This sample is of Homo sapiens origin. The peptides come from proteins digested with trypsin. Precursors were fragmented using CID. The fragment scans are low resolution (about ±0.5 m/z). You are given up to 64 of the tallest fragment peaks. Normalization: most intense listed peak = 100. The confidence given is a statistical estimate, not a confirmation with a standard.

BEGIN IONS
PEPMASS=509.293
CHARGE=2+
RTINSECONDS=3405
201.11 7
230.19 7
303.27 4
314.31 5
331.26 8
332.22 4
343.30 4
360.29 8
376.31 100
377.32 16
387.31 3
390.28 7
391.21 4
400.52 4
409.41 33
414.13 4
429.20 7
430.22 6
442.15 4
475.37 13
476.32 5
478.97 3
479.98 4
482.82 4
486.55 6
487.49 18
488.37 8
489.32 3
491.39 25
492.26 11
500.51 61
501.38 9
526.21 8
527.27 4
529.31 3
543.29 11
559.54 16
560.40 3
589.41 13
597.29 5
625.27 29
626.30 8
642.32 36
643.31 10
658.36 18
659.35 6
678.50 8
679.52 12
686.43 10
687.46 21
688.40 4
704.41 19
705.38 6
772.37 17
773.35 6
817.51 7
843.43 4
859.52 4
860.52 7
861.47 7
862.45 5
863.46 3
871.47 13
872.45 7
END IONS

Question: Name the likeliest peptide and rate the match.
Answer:
1. AEIDNVK(tmt) - 98%

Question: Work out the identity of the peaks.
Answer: 376.31 y1, 500.51 precursor-H2O++, 642.32 b6, 409.41 y5++, 625.27 b6-NH3, 687.46 y4-NH3, 704.41 y4, 377.32 y1 isotope, 475.37 y2, 589.41 y3, 543.29 b5, 643.31 b6 isotope, 686.43 y4-H2O, 626.30 b6-NH3 isotope, 526.21 b5-NH3, 429.20 b4, 201.11 b2, 817.51 y5, 705.38 y4 isotope, 476.32 y2 isotope, 314.31 b3, 688.40 y4-NH3 isotope

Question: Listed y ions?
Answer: y1, y2, y3, y4 and y5.

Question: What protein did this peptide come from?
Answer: Keratin, type II cytoskeletal 5 (KRT5, P13647), residues 398 to 404.

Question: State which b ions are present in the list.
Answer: b2, b3, b4, b5 and b6.

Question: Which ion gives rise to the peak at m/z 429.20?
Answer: m/z 429.20 is b4: the first 4 residues (AEID), charge 1+.